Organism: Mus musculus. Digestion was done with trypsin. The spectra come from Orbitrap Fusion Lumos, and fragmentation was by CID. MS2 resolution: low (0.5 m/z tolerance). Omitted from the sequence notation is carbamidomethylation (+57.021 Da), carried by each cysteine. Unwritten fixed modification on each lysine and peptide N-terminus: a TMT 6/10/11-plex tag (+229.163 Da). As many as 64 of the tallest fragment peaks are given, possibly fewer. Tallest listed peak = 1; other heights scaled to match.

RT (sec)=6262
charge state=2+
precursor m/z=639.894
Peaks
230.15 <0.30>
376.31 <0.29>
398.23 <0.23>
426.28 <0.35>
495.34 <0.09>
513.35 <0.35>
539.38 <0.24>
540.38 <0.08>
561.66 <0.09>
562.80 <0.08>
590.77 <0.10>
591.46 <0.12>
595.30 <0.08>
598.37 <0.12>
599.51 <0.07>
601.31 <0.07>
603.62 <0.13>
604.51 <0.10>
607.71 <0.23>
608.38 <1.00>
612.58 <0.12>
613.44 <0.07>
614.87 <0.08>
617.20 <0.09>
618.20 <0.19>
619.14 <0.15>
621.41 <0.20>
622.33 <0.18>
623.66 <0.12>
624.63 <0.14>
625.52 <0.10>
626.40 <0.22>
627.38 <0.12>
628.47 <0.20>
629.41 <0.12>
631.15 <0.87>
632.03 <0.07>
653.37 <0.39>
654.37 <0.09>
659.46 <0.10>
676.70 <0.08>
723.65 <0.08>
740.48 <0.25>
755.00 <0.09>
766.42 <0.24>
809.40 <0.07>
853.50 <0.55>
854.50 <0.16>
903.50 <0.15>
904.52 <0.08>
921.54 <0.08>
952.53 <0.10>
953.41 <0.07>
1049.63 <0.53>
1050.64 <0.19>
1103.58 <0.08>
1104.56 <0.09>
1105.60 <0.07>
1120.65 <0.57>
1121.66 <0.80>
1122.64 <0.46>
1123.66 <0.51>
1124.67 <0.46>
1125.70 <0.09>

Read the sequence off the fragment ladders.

For precursor m/z 639.894 and charge 2+: neutral mass 1277.773 Da.

From the C-terminus, the y series, with water plus one proton (19.018) as its origin:
y1 376.31: +357.29 = K(+229.16)
y2 539.38: +163.07 = Y
y3 653.37: +113.99 = N
y4 766.42: +113.05 = L/I
y5 853.50: +87.08 = S
y6 952.53: +99.03 = V
The whole peptide (MH+) lies 326.25 above the last y ion, matching P with the terminal +229.16

Start at 1.007 (a proton) and follow the b series from the N-terminus:
b2 426.28: +425.27 = a gap that could be P + V, after taking off the terminal +229.16
b3 513.35: +87.07 = S
b4 626.40: +113.05 = L/I
b5 740.48: +114.08 = N
b6 903.50: +163.02 = Y
Remainder from the last b ion to MH+ minus water: 357.27 = K(+229.16)

matched_peptide = PVSINYK; calculated_mass = 1277.775 Da. Note that the steps do not separate L from I.

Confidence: 0.99
Marked peaks:
376.31: y(1)
398.23: a(2)
426.28: b(2)
495.34: b(3)-H2O
513.35: b(3)
539.38: y(2)
540.38: y(2) iso1
598.37: a(4)
608.38: b(4)-H2O
626.40: b(4)
631.15: p-H2O 2+
653.37: y(3)
654.37: y(3) iso1
740.48: b(5)
766.42: y(4)
853.50: y(5)
854.50: y(5) iso1
903.50: b(6)
904.52: b(6) iso1
952.53: y(6)
953.41: y(6) iso1